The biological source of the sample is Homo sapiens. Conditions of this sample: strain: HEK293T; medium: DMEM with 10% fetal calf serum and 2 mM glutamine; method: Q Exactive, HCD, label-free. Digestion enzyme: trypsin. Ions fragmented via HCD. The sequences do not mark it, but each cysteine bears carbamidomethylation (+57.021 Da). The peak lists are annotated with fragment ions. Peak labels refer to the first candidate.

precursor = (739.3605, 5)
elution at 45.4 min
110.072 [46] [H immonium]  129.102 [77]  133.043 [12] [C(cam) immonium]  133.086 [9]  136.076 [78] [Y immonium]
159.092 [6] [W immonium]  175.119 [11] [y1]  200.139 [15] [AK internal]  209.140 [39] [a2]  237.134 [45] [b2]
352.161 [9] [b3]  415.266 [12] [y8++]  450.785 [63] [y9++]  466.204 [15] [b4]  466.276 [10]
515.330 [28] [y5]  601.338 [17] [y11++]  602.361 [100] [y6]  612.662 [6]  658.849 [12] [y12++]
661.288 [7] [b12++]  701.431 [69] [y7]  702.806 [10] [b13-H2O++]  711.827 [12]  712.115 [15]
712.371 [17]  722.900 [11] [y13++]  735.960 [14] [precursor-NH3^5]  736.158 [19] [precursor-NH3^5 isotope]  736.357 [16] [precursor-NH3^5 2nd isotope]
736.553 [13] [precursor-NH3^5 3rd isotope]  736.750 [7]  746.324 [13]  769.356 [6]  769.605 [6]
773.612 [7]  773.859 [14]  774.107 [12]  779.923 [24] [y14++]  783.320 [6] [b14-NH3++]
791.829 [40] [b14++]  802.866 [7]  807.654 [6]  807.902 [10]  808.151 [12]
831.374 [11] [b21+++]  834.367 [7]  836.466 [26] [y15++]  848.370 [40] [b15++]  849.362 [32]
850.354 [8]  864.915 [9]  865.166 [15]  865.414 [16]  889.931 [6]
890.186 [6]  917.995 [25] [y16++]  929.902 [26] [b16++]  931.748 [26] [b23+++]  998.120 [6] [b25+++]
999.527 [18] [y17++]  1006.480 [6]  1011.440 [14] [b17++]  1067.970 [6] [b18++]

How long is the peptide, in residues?
Residues: 32.

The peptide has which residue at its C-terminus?
Arginine (R)

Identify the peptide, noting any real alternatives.
HVDNPNGDGRCVTCIYYLNKDWDAKVSGGILR 0.99

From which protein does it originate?
Egl nine homolog 1 (EGLN1, Q9GZT9), residues 313 to 344.

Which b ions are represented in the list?
b2, b3, b4, b12, b14, b15, b16, b17, b18, b21, b23 and b25.

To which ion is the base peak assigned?
The signal at m/z 602.361 corresponds to y6, namely the last 6 residues (SGGILR), charge 1+.